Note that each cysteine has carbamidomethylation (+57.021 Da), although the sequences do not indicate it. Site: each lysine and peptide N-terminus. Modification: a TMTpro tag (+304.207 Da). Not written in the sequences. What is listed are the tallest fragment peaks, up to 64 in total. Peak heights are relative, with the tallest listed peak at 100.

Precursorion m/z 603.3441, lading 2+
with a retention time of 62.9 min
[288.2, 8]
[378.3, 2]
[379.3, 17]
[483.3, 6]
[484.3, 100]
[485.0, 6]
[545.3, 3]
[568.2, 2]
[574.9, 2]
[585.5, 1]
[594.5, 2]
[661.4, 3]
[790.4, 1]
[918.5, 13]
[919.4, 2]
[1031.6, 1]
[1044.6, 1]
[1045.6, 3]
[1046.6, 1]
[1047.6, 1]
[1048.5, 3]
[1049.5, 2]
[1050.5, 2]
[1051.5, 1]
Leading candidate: QEVEQLR, possible
Assignments:
[288.2, 8] "y2"
[378.3, 2] "?"
[379.3, 17] "?"
[483.3, 6] "?"
[484.3, 100] "?"
[485.0, 6] "?"
[545.3, 3] "?"
[568.2, 2] "?"
[574.9, 2] "?"
[585.5, 1] "?"
[594.5, 2] "p-H2O++"
[661.4, 3] "b3"
[790.4, 1] "b4"
[918.5, 13] "b5"
[919.4, 2] "b5 M+1"
[1031.6, 1] "b6"
[1044.6, 1] "?"
[1045.6, 3] "?"
[1046.6, 1] "?"
[1047.6, 1] "?"
[1048.5, 3] "?"
[1049.5, 2] "?"
[1050.5, 2] "?"
[1051.5, 1] "?"

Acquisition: The sample material stems from Homo sapiens. Conditions of this sample: strain: HEK293; material: streptavidin pulldown of cell lysate; extract: biotinylated proteins (BASU proximity labelling, streptavidin enrichment); mixed conditions: ZIKV sfRNA-BoxB or control RNA motif, Zika virus or mock infection. Digestion was done with trypsin. Recorded with CID fragmentation (instrument: Q Exactive HF). Fragments were measured at unit resolution, so match them within 0.5 m/z.